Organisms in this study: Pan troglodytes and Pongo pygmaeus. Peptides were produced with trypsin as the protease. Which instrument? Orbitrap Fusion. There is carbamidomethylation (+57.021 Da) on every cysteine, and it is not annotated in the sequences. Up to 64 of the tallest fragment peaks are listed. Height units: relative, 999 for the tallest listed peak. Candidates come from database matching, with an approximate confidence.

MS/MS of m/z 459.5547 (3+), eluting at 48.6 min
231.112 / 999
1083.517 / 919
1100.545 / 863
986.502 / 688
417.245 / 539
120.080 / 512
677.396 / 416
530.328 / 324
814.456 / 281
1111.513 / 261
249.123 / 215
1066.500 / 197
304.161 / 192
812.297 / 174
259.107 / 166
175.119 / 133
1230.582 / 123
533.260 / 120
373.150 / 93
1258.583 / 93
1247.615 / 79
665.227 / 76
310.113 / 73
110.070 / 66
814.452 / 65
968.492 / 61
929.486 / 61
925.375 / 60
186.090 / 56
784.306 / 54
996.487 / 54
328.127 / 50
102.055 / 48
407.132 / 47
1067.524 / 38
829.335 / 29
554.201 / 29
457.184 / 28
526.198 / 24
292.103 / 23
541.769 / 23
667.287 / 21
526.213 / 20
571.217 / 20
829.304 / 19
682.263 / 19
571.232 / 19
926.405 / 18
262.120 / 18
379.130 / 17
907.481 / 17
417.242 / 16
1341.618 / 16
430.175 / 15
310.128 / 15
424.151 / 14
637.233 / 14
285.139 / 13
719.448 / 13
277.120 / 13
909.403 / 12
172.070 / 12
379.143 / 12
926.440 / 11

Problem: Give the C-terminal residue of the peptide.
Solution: It is arginine (R).

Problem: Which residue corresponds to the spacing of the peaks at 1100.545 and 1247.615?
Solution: Gap of 147.070 observed, consistent with residue mass 147.068 for phenylalanine (F).

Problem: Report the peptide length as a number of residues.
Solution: 11 residues in total.

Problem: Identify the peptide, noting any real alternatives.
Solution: EFNGDHFLLER (very strong)

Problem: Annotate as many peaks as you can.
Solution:
175.119,y1
304.161,y2
417.245,y3
530.328,y4
677.396,y5
814.456,y6
929.486,y7
986.502,y8
1100.545,y9
1247.615,y10
277.120,b2
968.492,y8-H2O
1083.517,y9-NH3
541.769,y9-H2O++
1230.582,y10-NH3
259.107,b2-H2O
373.150,b3-H2O
430.175,b4-H2O
682.263,b6-H2O
829.335,b7-H2O
102.055,a1
249.123,a2
172.070,int(NG)
262.120,int(FN)
310.113,int(GDH)
457.184,int(GDHF)
110.070,immonium H
120.080,immonium F

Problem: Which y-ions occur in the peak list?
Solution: y1, y2, y3, y4, y5, y6, y7, y8, y9 and y10.

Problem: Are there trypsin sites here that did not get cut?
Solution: Zero missed sites.

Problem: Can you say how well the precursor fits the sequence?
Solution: The calculated m/z equals 459.5580; accordingly, the error equals -7.1 ppm.